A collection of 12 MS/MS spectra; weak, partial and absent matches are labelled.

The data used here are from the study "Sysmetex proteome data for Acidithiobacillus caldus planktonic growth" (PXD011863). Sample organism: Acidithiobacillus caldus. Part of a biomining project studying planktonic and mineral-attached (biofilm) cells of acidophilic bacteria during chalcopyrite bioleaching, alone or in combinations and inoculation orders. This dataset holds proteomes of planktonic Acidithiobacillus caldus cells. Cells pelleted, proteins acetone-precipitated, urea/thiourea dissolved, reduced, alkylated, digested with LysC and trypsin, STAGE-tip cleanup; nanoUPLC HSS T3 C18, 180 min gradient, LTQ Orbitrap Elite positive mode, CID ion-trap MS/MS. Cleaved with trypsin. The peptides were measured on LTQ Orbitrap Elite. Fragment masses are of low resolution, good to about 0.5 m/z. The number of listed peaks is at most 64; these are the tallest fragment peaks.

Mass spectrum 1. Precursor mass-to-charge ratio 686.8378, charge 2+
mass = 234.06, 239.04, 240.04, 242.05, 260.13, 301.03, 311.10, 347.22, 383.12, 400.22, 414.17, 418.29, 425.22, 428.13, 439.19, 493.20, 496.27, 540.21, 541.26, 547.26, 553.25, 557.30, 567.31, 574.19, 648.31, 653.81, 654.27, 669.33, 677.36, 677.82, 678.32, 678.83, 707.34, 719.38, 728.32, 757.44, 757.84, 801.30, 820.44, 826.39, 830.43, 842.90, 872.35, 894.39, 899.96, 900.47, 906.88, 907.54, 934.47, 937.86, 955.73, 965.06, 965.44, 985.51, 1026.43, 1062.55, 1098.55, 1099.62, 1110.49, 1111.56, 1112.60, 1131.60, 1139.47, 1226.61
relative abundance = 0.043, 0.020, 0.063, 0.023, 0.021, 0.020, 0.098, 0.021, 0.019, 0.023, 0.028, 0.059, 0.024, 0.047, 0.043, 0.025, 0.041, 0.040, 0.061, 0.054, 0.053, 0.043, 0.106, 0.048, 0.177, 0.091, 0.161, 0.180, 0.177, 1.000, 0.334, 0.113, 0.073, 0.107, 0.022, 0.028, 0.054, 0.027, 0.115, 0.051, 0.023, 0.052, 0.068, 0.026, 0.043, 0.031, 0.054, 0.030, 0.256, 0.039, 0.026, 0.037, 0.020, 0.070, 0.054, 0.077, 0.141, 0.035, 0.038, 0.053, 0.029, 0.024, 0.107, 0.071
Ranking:
1) AN(-17.03)AAQNTATEALSK (0.70)
2) something else (0.30)
Neutral mass: 1371.661 Da
Fragment ions: 234.06 (y2+), 240.04 (b3+), 311.10 (b4+), 347.22 (y3+), 400.22 (y4-H2O+), 418.29 (y4+), 439.19 (b5+), 547.26 (y5+), 553.25 (b6+), 567.31 (y11++), 648.31 (y6+), 654.27 (b7+), 677.82 (parent-H2O++), 707.34 (b8-H2O+), 719.38 (y7+), 820.44 (y8+), 826.39 (b9+), 934.47 (y9+), 1026.43 (b11+), 1062.55 (y10+), 1111.56 (a12+), 1139.47 (b12+), 1226.61 (b13+)

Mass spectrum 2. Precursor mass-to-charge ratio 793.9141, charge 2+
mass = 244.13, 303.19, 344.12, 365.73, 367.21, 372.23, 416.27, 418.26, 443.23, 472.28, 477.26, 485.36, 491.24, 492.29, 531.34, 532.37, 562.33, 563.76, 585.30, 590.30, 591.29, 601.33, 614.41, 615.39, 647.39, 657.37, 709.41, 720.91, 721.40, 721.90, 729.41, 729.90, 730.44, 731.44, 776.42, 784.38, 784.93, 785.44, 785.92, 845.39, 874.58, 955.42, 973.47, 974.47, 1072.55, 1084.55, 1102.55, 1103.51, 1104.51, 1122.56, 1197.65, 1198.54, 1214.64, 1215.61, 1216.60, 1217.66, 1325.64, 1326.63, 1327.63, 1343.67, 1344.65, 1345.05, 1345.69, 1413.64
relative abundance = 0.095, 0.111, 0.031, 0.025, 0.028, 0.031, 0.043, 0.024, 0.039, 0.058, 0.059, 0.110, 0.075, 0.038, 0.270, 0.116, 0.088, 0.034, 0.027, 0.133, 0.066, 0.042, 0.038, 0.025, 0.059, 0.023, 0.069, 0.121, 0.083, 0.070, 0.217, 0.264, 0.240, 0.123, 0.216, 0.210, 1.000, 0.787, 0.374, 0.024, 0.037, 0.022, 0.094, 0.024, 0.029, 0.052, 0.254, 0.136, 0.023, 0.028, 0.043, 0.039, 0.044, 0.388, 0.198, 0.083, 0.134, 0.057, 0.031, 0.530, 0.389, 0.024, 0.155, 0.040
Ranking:
1) ERGEQ(+0.98)LMQELKPK (0.75)
2) ERGEQLMQ(+0.98)ELKPK (0.05)
3) something else (0.20)
These differ only in where the modification sits.
Neutral mass: 1585.814 Da
Fragment ions (first sequence): 244.13 (y2+), 372.23 (y3+), 472.28 (b4+), 485.36 (y4+), 601.33 (b5+), 614.41 (y5+), 729.41 (y12++), 784.93 (parent-H2O++), 845.39 (b7+), 955.42 (b8-H2O+), 973.47 (b8+), 974.47 (b8+ isotope), 1084.55 (b9-H2O+), 1102.55 (b9+), 1103.51 (b9+ isotope), 1197.65 (b10-H2O+), 1215.61 (b10+), 1216.60 (b10+ isotope), 1325.64 (b11-H2O+), 1343.67 (b11+), 1344.65 (b11+ isotope)

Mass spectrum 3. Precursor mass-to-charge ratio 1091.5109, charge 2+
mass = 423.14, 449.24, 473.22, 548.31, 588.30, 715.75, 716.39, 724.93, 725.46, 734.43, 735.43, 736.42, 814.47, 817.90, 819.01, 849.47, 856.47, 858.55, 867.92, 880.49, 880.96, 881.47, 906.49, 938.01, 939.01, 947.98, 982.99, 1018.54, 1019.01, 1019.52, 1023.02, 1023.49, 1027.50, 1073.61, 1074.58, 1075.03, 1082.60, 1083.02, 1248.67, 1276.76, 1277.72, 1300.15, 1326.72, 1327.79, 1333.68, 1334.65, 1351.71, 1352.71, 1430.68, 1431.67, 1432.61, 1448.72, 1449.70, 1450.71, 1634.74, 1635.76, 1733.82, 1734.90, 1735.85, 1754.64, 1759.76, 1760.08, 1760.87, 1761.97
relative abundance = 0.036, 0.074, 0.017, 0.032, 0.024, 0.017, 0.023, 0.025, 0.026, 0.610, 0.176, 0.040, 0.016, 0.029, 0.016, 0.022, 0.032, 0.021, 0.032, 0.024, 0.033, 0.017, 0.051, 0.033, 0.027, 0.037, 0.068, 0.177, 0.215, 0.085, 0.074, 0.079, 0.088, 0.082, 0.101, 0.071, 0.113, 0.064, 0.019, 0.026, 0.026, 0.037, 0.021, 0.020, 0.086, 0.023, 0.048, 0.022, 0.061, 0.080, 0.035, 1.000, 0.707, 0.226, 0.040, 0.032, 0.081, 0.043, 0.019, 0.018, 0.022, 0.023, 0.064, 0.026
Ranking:
1) HGLDNYRGYSLGN(+0.98)WVC(+57.02)AAK (0.99)
Molecular formula: C96H140N28O29S; Organism: Gallus gallus; Neutral mass: 2181.007 Da
Fragment ions: 423.14 (b4+), 449.24 (y4+), 548.31 (y5+), 716.39 (y6-H2O+), 734.43 (y6+), 735.43 (y6+ isotope), 817.90 (b14++), 849.47 (y7+), 856.47 (b7+), 880.49 (y15++), 906.49 (y8+), 938.01 (y16++), 982.99 (b17++), 1018.54 (b18++), 1019.52 (y9+), 1023.02 (y18++), 1082.60 (parent-H2O++), 1276.76 (b11+), 1326.72 (y12+), 1327.79 (y12+ isotope), 1333.68 (b12+), 1334.65 (b12+ isotope), 1430.68 (b13-H2O+), 1431.67 (b13-NH3+), 1432.61 (b13-NH3+ isotope), 1448.72 (b13+), 1449.70 (b13+ isotope), 1634.74 (b14+), 1635.76 (b14+ isotope), 1733.82 (b15+), 1734.90 (b15+ isotope), 1759.76 (y15+)

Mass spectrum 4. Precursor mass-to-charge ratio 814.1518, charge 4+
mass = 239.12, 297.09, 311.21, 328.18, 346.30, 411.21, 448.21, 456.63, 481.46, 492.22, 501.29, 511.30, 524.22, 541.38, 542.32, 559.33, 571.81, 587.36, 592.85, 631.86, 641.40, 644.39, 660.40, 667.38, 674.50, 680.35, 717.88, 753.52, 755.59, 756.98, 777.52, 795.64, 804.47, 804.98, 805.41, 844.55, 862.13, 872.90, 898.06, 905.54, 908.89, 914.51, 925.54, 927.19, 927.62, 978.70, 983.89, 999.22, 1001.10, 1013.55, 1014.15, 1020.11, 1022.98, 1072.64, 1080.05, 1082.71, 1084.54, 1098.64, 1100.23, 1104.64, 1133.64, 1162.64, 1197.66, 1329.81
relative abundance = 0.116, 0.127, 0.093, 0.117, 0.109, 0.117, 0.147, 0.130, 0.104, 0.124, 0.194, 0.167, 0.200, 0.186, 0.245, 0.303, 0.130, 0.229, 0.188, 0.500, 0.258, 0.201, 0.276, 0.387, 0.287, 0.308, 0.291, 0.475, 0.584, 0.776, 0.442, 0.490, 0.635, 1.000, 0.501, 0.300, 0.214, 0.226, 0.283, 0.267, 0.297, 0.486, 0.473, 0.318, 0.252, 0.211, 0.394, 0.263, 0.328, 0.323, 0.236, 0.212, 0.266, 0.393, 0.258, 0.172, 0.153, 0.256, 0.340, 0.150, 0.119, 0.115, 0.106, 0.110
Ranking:
1) (+43.01)-GAVASLMAAVSTLLQHAGAGAAGDGTGAGSGAGEQAK (0.35)
2) something else (0.65)
Neutral mass: 3252.578 Da
Fragment ions: 328.18 (y3-H2O+), 346.30 (y3+), 411.21 (b5-H2O+), 524.22 (b6-H2O+), 542.32 (b6+), 631.86 (y15++), 660.40 (y7+), 667.38 (y16++), 680.35 (y24+++), 795.64 (y20++), 804.47 (y9+), 914.51 (b10+), 925.54 (b20++), 1020.11 (y24++), 1082.71 (b24++), 1084.54 (b12-H2O+), 1197.66 (b13-H2O+)

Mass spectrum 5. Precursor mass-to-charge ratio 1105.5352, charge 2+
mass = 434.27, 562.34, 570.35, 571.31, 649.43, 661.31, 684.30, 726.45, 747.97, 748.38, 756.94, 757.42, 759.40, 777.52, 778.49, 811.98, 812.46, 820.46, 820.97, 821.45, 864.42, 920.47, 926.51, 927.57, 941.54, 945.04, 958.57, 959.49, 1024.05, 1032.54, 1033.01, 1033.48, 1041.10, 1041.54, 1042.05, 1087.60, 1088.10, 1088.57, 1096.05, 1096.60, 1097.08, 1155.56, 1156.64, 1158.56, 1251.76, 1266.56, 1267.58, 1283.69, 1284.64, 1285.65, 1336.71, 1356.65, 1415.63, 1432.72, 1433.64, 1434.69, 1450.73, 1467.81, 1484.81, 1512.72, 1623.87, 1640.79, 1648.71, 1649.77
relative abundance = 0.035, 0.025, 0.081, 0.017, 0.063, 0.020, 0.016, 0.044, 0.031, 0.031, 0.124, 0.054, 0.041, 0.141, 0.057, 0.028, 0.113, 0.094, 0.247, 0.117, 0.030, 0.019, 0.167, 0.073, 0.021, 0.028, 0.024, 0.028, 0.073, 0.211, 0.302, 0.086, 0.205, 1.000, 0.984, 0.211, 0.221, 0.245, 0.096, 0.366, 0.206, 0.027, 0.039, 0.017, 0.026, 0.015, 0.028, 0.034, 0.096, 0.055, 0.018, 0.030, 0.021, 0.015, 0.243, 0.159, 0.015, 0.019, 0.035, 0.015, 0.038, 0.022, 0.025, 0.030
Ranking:
1) HGFIDRAEQYTN(+0.98)SQGTTRK (0.80)
2) something else (0.20)
Neutral mass: 2209.056 Da
Fragment ions: 562.34 (y5+), 570.35 (b5+), 571.31 (b5+ isotope), 726.45 (b6+), 759.40 (y7-H2O+), 777.52 (y7+), 778.49 (y7+ isotope), 811.98 (y14-H2O++), 820.97 (y14++), 926.51 (b8+), 927.57 (b8+ isotope), 1032.54 (b18++), 1096.60 (parent-H2O++), 1156.64 (y10+), 1267.58 (y11-NH3+), 1284.64 (y11+), 1285.65 (y11+ isotope), 1415.63 (b12-H2O+), 1433.64 (b12+), 1434.69 (b12+ isotope), 1484.81 (y13+), 1623.87 (y14-NH3+), 1640.79 (y14+), 1648.71 (b14+), 1649.77 (b14+ isotope)

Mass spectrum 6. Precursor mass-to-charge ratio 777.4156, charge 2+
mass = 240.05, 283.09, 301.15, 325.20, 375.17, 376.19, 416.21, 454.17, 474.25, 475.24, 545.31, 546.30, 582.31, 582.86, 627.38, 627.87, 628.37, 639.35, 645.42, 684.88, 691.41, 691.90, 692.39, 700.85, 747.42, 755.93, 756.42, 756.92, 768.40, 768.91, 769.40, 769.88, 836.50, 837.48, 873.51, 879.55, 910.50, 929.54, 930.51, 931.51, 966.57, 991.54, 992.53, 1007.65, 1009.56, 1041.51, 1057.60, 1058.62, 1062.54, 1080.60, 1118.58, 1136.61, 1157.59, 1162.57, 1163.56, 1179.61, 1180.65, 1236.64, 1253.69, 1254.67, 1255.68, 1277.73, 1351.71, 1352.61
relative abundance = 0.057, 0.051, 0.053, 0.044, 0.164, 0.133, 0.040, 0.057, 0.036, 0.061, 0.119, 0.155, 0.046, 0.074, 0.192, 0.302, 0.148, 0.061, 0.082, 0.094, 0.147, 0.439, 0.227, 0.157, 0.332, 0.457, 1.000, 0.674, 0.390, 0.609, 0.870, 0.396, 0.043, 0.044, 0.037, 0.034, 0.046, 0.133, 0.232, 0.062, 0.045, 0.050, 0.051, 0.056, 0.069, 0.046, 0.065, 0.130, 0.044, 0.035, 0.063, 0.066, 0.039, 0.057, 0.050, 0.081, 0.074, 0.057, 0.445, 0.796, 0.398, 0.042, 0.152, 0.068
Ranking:
1) (+43.01)-EKPVQGEVVAVGNGK (0.75)
2) something else (0.25)
Neutral mass: 1552.817 Da
Fragment ions: 283.09 (b2-H2O+), 375.17 (y4+), 474.25 (y5+), 545.31 (y6+), 627.38 (y13++ or y7-NH3+), 691.41 (y14++), 768.91 (parent-H2O++), 769.40 (parent-NH3++), 910.50 (b8+), 929.54 (y10+), 991.54 (b9-H2O+), 992.53 (b9-NH3+), 1009.56 (b9+), 1057.60 (y11+), 1062.54 (b10-H2O+), 1080.60 (b10+), 1162.57 (b11-NH3+), 1163.56 (b11-NH3+ isotope), 1179.61 (b11+), 1180.65 (b11+ isotope), 1253.69 (y13+)

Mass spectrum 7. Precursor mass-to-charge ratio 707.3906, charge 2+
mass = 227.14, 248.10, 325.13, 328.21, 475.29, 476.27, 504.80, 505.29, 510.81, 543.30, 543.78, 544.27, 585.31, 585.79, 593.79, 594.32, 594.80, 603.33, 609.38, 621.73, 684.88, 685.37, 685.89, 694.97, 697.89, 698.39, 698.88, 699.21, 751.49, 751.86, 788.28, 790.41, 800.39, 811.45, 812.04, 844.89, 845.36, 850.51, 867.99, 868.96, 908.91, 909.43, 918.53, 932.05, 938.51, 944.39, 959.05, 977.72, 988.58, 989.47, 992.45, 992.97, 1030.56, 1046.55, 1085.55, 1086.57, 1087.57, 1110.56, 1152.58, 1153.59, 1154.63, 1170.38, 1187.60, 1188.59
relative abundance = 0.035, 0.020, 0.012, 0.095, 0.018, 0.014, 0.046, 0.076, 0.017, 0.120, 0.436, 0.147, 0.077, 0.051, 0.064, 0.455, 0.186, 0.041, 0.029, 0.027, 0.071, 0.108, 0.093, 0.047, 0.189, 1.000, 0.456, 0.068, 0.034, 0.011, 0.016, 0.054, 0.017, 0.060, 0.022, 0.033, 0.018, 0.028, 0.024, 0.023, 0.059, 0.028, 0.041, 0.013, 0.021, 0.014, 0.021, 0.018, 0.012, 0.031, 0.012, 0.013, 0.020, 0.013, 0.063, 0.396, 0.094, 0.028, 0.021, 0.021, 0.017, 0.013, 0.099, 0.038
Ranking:
1) LLTPAQ(+0.98)WQQVTK (0.75)
2) LLTPAQWQQ(+0.98)VTK (0.05)
3) something else (0.20)
These differ only in where the modification sits.
Neutral mass: 1412.767 Da
Fragment ions (first sequence): 227.14 (b2+), 248.10 (y2+), 328.21 (b3+), 475.29 (y4+), 543.78 (y9++), 594.32 (y10++), 603.33 (y5+), 698.39 (parent-H2O++), 811.45 (b7+), 918.53 (y7+), 989.47 (y8+), 1086.57 (y9+), 1087.57 (y9+ isotope), 1187.60 (y10+), 1188.59 (y10+ isotope)

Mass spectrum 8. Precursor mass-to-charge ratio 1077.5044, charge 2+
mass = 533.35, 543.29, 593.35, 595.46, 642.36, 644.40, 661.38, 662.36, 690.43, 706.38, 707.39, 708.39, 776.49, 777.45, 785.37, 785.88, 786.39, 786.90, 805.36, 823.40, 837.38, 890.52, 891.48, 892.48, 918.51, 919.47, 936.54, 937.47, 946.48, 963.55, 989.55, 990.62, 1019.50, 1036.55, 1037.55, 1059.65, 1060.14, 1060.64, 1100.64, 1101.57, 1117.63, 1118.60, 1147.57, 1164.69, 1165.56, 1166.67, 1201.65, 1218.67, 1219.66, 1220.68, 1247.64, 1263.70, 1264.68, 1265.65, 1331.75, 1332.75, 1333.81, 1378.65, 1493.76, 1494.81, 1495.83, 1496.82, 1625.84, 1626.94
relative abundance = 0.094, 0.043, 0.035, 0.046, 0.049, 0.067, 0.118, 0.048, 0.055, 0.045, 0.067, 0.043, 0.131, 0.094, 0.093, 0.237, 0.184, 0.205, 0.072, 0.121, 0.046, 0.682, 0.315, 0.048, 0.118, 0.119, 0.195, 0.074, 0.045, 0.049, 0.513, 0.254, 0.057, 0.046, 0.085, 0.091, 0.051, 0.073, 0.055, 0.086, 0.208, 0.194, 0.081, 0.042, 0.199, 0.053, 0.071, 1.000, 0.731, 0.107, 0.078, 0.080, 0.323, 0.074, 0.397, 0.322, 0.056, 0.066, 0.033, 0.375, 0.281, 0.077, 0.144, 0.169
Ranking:
1) VEN(+0.98)GQMYITQVNDQGETVK (0.75)
2) VENGQ(+0.98)MYITQVNDQGETVK (0.20)
These differ only in where the modification sits.
Organism: Acidithiobacillus caldus; Neutral mass: 2152.994 Da
Fragment ions (first sequence): 533.35 (y5+), 642.36 (b6-H2O+), 644.40 (y6-NH3+), 661.38 (y6+), 662.36 (y6+ isotope), 776.49 (y7+), 805.36 (b7-H2O+), 823.40 (b7+), 890.52 (y8+), 891.48 (y8+ isotope), 918.51 (b8-H2O+), 919.47 (b8-NH3+), 936.54 (b8+), 937.47 (b8+ isotope), 963.55 (y17++), 989.55 (y9+), 990.62 (y9+ isotope), 1019.50 (b9-H2O+), 1037.55 (b9+), 1100.64 (y10-NH3+), 1117.63 (y10+), 1147.57 (b10-H2O+), 1165.56 (b10+), 1166.67 (b10+ isotope), 1201.65 (y11-NH3+), 1218.67 (y11+), 1219.66 (y11+ isotope), 1247.64 (b11-NH3+), 1264.68 (b11+), 1265.65 (b11+ isotope), 1331.75 (y12+), 1332.75 (y12+ isotope), 1378.65 (b12+), 1493.76 (b13+), 1494.81 (y13+), 1495.83 (y13+ isotope), 1625.84 (y14+), 1626.94 (y14+ isotope)

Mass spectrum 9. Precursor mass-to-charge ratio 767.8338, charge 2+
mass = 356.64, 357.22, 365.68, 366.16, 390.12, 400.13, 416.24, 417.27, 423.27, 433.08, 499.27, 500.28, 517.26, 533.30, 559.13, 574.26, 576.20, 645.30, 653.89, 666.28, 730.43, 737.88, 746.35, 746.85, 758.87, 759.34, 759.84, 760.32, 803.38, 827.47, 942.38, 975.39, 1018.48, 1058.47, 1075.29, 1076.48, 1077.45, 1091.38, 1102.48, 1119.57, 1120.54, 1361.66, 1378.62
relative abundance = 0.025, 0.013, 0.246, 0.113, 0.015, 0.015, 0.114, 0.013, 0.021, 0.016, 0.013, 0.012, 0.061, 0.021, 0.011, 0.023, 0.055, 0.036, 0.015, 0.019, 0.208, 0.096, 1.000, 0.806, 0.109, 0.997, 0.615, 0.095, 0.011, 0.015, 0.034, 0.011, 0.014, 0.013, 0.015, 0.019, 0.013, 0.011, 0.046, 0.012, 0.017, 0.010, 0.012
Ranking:
1) (+43.01)-WWC(+57.02)NDGRTPGSR (0.85)
2) something else (0.15)
Molecular formula: C64H91N23O20S; Organism: Gallus gallus; Neutral mass: 1533.653 Da
Fragment ions: 356.64 (y7-H2O++), 365.68 (y7++), 416.24 (y4+ or b2+), 423.27 (y8++), 517.26 (y5+), 576.20 (b3+), 730.43 (y7+), 758.87 (parent-H2O++), 942.38 (y9-NH3+)

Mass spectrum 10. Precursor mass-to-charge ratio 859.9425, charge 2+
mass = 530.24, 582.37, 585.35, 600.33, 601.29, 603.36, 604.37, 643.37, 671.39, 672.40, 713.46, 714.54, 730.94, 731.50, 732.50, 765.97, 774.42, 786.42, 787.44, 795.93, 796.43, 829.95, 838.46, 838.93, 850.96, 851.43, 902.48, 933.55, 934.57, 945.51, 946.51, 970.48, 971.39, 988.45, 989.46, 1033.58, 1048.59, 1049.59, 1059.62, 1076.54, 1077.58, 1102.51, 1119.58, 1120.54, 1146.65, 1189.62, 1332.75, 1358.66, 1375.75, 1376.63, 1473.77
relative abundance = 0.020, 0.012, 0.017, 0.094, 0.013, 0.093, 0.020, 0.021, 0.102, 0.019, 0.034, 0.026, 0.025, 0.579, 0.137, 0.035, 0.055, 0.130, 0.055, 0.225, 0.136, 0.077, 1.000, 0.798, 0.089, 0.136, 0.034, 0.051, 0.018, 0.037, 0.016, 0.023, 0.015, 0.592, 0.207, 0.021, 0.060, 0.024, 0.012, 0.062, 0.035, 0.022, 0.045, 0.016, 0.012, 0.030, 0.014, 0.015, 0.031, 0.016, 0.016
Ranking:
1) TNKGELMSSK(+43.01)PQEVK (0.35)
2) something else (0.65)
Neutral mass: 1717.870 Da
Fragment ions: 530.24 (b5+), 600.33 (y5+), 601.29 (y5+ isotope), 643.37 (b6+), 774.42 (b7+), 850.96 (parent-H2O++), 945.51 (y8+), 946.51 (y8+ isotope), 1076.54 (y9+), 1077.58 (y9+ isotope), 1102.51 (b10-NH3+), 1119.58 (b10+), 1120.54 (b10+ isotope), 1189.62 (y10+), 1375.75 (y12+), 1376.63 (y12+ isotope)

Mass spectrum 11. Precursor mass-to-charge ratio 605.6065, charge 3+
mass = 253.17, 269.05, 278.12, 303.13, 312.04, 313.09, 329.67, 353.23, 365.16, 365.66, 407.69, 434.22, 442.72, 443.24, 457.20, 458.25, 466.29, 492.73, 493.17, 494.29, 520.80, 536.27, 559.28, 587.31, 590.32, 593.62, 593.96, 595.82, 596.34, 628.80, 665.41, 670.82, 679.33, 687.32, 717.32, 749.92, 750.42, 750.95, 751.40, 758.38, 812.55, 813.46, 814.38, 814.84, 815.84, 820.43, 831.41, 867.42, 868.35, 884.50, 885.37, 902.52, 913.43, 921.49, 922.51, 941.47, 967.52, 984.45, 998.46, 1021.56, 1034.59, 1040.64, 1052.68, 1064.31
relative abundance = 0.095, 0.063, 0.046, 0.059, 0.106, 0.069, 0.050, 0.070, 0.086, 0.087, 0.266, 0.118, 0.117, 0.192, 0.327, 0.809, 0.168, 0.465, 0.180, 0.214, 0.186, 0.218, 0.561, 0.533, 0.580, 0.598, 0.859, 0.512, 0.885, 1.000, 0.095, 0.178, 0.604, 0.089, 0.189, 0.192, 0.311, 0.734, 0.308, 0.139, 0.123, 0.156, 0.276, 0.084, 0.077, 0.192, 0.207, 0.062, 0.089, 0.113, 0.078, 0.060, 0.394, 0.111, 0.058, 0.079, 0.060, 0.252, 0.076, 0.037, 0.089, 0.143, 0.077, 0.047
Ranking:
1) (+43.01)-GHSYNDPVASNATPEGR (0.70)
2) something else (0.30)
Neutral mass: 1813.798 Da
Fragment ions: 442.72 (y9-H2O++), 457.20 (b8++), 458.25 (y4+), 492.73 (b9++), 536.27 (b10++), 559.28 (y5+), 593.62 (b11++), 628.80 (b12++), 679.33 (b13++), 717.32 (b6+), 814.38 (b7+), 831.41 (y8+), 902.52 (y9+), 913.43 (b8+), 984.45 (b9+)

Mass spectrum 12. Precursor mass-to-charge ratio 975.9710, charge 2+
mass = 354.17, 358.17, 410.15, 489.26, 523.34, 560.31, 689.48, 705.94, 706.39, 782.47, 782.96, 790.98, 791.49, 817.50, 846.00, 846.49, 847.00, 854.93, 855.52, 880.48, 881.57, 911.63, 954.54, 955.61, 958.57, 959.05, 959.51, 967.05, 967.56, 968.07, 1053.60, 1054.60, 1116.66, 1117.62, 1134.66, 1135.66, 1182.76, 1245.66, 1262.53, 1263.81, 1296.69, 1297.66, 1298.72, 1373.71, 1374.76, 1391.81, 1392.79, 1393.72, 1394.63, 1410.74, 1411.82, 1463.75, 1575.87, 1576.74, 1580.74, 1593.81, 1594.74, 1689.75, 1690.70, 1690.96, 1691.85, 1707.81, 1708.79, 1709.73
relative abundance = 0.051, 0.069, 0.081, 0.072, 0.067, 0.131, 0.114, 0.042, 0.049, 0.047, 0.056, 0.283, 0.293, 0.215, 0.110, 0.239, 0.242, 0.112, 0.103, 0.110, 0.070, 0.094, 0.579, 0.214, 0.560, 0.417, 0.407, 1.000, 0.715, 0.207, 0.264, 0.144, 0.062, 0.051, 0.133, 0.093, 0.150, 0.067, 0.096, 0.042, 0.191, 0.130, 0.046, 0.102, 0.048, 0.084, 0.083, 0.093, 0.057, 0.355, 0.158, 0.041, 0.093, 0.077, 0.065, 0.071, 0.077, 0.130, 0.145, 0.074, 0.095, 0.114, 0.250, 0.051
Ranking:
1) ELQGLNNQ(+0.98)VHQEAMNPK (0.95)
Molecular formula: C81H131N25O29S; Neutral mass: 1949.927 Da
Fragment ions: 354.17 (b3-NH3+), 358.17 (y3+), 410.15 (b4-H2O+), 489.26 (y4+), 523.34 (b5-H2O+), 560.31 (y5+), 689.48 (y6+), 705.94 (y12++), 790.98 (y14++), 817.50 (y7+), 880.48 (b8-H2O+), 911.63 (y16++), 954.54 (y8+), 955.61 (y8+ isotope), 967.05 (parent-H2O++), 1053.60 (y9+), 1054.60 (y9+ isotope), 1116.66 (b10-H2O+), 1134.66 (b10+), 1135.66 (b10+ isotope), 1182.76 (y10+), 1245.66 (b11-NH3+), 1296.69 (y11+), 1297.66 (y11+ isotope), 1373.71 (b12-H2O+), 1391.81 (b12+), 1392.79 (b12+ isotope), 1393.72 (y12-NH3+), 1394.63 (y12-NH3+ isotope), 1410.74 (y12+), 1411.82 (y12+ isotope), 1575.87 (b14-H2O+), 1580.74 (y14+), 1593.81 (b14+), 1594.74 (b14+ isotope), 1689.75 (b15-H2O+), 1690.70 (b15-H2O+ isotope), 1707.81 (b15+), 1708.79 (y15+), 1709.73 (y15+ isotope)